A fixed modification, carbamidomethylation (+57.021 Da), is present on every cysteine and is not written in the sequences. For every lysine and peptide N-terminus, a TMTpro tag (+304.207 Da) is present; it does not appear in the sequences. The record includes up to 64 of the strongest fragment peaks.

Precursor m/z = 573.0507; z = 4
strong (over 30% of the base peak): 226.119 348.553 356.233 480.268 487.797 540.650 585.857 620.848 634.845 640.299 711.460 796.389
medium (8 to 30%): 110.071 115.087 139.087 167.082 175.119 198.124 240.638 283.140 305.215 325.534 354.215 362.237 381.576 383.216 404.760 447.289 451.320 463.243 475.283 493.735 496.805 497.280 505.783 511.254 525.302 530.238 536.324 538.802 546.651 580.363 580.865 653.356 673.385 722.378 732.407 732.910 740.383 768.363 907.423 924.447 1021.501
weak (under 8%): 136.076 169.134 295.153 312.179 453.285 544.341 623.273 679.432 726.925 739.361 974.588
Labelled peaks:
175.119: y1
312.179: y2
383.216: y3
480.268: y4
240.638: y4++
640.299: y5
739.361: y6
796.389: y7
924.447: y8
1021.501: y9
511.254: y9++
711.460: b3
356.233: b3++
404.760: b4++
453.285: b5++
634.845: b8++
295.153: y2-NH3
463.243: y4-NH3
623.273: y5-NH3
907.423: y8-NH3
974.588: b6-H3PO4
487.797: b6-H3PO4++
536.324: b7-H3PO4++
585.857: b8-H3PO4++
726.925: b11-H3PO4++
198.124: internal-PQ-CO
226.119: internal-PQ
283.140: internal-PQG
110.071: immonium H
305.215: intact tag
Likeliest peptide: RLHPPS(ph)PVPQGVCPAHR
Match confidence: 99%
Calculated monoisotopic mass: 2288.1686 Da
Precursor error: +2.2 ppm
Bond coverage: 12 of 16
Source protein: E3 ubiquitin-protein ligase TRIM11 (TRIM11, Q96F44)

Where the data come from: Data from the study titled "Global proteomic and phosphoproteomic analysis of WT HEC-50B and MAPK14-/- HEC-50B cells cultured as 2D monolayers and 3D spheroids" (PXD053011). The sample was obtained from Homo sapiens. Experimental condition: strain: HEC-50B; material: cells; time: 12 days culture; extract: phosphopeptides (Fe-NTA enrichment); mixed conditions: wild type and MAPK14 knockout, 2D monolayer and 3D spheroid; fraction: 3. The digest was prepared with trypsin. MS2 spectra: HCD, acquired on Orbitrap Exploris 480.